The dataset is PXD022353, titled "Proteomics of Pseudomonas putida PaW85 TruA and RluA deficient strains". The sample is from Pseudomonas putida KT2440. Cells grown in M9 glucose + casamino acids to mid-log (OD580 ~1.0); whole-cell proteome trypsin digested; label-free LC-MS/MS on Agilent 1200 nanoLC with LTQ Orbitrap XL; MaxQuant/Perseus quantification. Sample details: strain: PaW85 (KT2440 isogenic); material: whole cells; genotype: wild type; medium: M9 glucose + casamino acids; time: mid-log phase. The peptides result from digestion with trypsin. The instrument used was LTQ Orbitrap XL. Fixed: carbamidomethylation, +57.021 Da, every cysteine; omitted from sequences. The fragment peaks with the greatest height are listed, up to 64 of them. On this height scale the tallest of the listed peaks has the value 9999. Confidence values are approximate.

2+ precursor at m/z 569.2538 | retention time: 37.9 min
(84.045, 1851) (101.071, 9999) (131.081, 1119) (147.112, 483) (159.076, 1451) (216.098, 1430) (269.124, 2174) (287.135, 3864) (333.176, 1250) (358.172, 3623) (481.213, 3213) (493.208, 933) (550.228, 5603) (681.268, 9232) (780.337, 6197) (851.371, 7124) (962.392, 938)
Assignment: ASQAVMGCGEK
Confidence in the match: 99%
Other contenders: n/a
Molecular formula: C44H76N14O17S2; Precursor mass error: -2.1 ppm; Share of listed intensity explained: 98%; Cleavages seen: 8 of 10; Source protein: Glutaredoxin (grxD, Q88NX2); Residues: 35-45; Residues the ladder does not order: A1-S2, G9-E10
Peak identities:
84.045 imm(E-H2O)
101.071 imm(Q)
131.081 a2+
147.112 y1+
159.076 b2+
216.098 int SQ
269.124 b3-H2O+
287.135 b3+
333.176 y3+
358.172 b4+
481.213 y9-H2O++
493.208 y4+
550.228 y5+
681.268 y6+
780.337 y7+
851.371 y8+